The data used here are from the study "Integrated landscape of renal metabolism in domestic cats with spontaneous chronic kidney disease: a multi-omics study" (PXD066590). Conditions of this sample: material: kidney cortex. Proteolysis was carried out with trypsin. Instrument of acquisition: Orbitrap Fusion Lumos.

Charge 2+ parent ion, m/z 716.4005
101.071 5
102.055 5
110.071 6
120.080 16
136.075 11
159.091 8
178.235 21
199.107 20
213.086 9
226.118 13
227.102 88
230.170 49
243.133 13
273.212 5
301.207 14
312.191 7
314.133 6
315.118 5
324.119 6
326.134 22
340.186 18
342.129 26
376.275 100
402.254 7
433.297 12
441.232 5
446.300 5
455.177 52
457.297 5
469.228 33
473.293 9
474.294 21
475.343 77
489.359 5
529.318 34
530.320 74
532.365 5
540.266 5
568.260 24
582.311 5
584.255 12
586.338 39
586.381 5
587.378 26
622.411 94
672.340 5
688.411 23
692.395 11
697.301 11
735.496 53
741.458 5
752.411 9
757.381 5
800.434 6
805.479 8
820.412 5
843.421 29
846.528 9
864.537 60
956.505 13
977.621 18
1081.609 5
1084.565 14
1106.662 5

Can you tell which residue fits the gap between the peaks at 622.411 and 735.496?
A difference of 113.085 is observed; it matches leucine or isoleucine (L/I), residue mass 113.084.

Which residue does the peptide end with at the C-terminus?
The residue is lysine (K).

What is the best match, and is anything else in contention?
  (ac)-ADPEIELFVK(tmt), confident, 99%

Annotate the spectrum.
376.275: y1; 475.343: y2; 622.411: y3; 735.496: y4; 864.537: y5; 977.621: y6; 1106.662: y7; 326.134: b3; 455.177: b4; 568.260: b5; 697.301: b6; 846.528: y5-H2O; 540.266: a5; 199.107: internal-PE-CO; 213.086: internal-DP; 227.102: internal-PE; 243.133: internal-EI; 324.119: internal-DPE-H2O; 340.186: internal-PEI; 342.129: internal-DPE; 469.228: internal-PEIE; 582.311: internal-PEIEL; 102.055: immonium E; 120.080: immonium F; 230.170: whole tag

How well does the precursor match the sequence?
Calculated m/z 716.4003 implies an error of +0.3 ppm.